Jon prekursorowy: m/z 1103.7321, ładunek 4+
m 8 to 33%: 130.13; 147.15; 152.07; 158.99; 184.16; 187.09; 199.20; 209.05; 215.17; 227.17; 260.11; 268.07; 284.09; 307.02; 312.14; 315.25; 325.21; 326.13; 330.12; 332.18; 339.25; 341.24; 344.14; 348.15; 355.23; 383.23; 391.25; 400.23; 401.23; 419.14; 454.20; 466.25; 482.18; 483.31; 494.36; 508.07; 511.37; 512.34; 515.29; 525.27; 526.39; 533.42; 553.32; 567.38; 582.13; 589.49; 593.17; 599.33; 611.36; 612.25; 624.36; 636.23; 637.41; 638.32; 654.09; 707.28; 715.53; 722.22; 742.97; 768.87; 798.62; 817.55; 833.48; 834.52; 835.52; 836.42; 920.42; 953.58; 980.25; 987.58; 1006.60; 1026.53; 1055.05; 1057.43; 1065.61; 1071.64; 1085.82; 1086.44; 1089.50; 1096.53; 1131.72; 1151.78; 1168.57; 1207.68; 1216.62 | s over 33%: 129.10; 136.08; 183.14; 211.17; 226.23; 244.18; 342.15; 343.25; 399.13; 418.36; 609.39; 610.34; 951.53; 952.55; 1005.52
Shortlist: no peptide assigned
Measured neutral mass: 4410.899 Da

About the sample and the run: The sample comes from Mus musculus. Measurements were performed with Orbitrap Fusion Lumos as the instrument. Expect fragment mass errors of up to 0.5 m/z.